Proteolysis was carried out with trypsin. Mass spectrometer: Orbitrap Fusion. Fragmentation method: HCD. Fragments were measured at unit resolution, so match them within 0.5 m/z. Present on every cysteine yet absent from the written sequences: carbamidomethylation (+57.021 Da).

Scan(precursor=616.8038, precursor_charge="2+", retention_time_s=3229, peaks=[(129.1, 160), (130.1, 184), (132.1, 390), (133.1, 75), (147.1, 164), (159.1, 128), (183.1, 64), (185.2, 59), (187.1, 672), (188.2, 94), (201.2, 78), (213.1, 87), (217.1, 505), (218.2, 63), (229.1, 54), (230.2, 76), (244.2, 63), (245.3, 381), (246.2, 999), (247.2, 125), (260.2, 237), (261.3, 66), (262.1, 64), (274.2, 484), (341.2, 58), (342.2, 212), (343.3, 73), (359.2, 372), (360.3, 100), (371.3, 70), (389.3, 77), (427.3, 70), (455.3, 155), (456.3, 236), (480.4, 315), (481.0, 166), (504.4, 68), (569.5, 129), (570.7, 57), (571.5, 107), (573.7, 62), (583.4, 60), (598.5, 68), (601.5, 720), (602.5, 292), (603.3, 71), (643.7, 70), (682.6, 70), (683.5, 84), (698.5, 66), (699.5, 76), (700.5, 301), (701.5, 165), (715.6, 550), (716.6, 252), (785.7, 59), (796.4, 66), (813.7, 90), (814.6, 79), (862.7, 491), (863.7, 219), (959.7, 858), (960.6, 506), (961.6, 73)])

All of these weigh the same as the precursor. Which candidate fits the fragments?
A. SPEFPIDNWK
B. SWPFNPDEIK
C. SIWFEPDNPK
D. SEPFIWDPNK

B. The matched b and y ions number 3 for A, 12 for B, 6 for C and 4 for D.

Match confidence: 0.99
Ion assignments: 147.1 y1+; 260.2 y2+; 389.3 y3+; 504.4 y4+; 601.5 y5+; 715.6 y6+; 862.7 y7+; 959.7 y8+; 480.4 y8++; 274.2 b2+; 129.1 y1-H2O+; 130.1 y1-NH3+; 583.4 y5-H2O+; 698.5 y6-NH3+; 246.2 a2+; 159.1 Imm-W; 602.5 y5+ iso1; 716.6 y6+ iso1; 863.7 y7+ iso1; 960.6 y8+ iso1